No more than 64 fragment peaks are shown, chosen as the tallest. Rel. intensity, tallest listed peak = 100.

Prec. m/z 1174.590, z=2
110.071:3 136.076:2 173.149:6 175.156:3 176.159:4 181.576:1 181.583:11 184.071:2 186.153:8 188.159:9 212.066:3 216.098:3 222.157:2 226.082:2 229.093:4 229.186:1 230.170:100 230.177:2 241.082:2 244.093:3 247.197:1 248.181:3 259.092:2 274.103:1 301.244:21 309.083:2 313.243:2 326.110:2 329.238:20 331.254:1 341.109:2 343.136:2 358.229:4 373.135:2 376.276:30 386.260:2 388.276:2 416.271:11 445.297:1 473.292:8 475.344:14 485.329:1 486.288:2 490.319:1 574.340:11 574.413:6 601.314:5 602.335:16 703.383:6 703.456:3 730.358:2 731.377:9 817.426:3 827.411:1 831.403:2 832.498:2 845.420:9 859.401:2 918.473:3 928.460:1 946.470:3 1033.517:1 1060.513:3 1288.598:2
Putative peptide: [+229.1629]-VSGEENTNNNNNEEVVK[+229.1629]
Certainty: secure
Formula: C90[13C]8H160N26[15N]2O38
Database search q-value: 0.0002
Measured neutral mass: 2347.165 Da
Order not fixed by the main ion series: none
Fragment ions: 376.28 (y1), 475.34 (y2), 574.41 (y3), 703.46 (y4), 832.50 (y5), 329.24 (b1), 416.27 (b2), 473.29 (b3), 602.34 (b4), 731.38 (b5), 845.42 (b6), 946.47 (b7), 1060.51 (b8), 1288.60 (b10), 827.41 (b6-H2O), 928.46 (b7-H2O), 301.24 (a1), 388.28 (a2), 445.30 (a3), 574.34 (a4), 703.38 (a5), 817.43 (a6), 918.47 (a7), 216.10 (int. NT), 226.08 (int. EN-H2O), 229.09 (int. NN), 241.08 (int. EE-H2O), 244.09 (int. EN), 259.09 (int. EE), 274.10 (int. SGE), 343.14 (int. NNN), 373.14 (int. EEN), 230.17 (intact tag)

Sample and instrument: Biological source: Plasmodium falciparum 3D7. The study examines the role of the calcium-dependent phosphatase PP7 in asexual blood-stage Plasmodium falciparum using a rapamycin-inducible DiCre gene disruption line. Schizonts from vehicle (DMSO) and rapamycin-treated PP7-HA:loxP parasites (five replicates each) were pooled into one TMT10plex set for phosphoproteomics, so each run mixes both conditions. Sample details: strain: 3D7 DiCre PP7-HA:loxP; material: schizonts (saponin-lysed parasite pellet); medium: RPMI 1640 with Albumax II in human erythrocytes; extract: SMOAC phosphopeptide enrichment, basic reversed-phase fractionation; tmt channels: vehicle (DMSO) vs rapamycin-induced PP7 disruption, 5 each; fraction: fraction 4. Digested with trypsin. Instrument: Orbitrap Eclipse; fragmentation: HCD.